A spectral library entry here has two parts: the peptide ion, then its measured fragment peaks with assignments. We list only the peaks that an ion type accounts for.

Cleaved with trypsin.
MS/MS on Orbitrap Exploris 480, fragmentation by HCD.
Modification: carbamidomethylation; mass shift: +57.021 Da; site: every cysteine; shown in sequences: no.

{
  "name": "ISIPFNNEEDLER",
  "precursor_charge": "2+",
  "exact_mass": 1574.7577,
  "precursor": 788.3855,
  "mass_to_charge": [120.081, 175.119, 201.123, 296.197, 304.165, 623.271, 631.785, 661.315, 688.328, 898.432, 904.400, 1018.442, 1165.510, 1262.565],
  "height": [140, 74, 141, 118, 799, 120, 999, 68, 125, 68, 98, 208, 142, 756],
  "annotation": ["immonium F", "y(1)", "b(2)", "b(3)-H2O", "y(2)", "y(10)-NH3^2", "y(10)^2", "y(5)", "y(11)^2", "b(8)-NH3", "y(7)", "y(8)", "y(9)", "y(10)"]
}
Conf.: 99%

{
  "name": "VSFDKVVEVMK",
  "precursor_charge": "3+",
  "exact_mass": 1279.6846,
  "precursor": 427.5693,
  "mass_to_charge": [102.055, 104.053, 120.081, 129.102, 130.086, 147.113, 159.113, 187.108, 278.153, 328.187, 377.224, 416.751, 506.264, 547.799, 577.296, 591.315, 605.332, 676.367, 704.401, 832.497, 904.479, 947.524],
  "height": [125, 216, 813, 999, 249, 575, 286, 206, 285, 131, 114, 134, 169, 262, 128, 757, 295, 92, 346, 152, 116, 225],
  "annotation": ["immonium E", "immonium M", "immonium F", "y(1)-H2O", "y(1)-NH3", "y(1)", "a(2)", "b(2)", "y(2)", "VVE internal", "y(3)", "y(7)^2", "y(4)", "y(9)^2", "b(5)", "y(10)^2", "y(5)", "b(6)", "y(6)", "y(7)", "b(8)", "y(8)"]
}
Conf.: 99%

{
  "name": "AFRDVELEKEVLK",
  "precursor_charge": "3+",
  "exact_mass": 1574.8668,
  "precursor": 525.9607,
  "mass_to_charge": [102.055, 120.081, 129.102, 130.086, 147.113, 260.197, 429.769, 488.310, 490.239, 589.309, 600.305, 609.312, 616.407, 658.846, 718.352, 745.440, 831.435, 858.530, 960.477],
  "height": [357, 245, 999, 545, 736, 130, 166, 131, 117, 189, 134, 304, 213, 265, 650, 262, 246, 143, 326],
  "annotation": ["immonium E", "immonium F", "y(1)-H2O", "y(1)-NH3", "y(1)", "y(2)", "y(7)^2", "y(4)", "b(4)", "b(5)", "b(10)-H2O^2", "b(10)^2", "y(5)", "b(11)^2", "b(6)", "y(6)", "b(7)", "y(7)", "b(8)"]
}
Conf.: 99%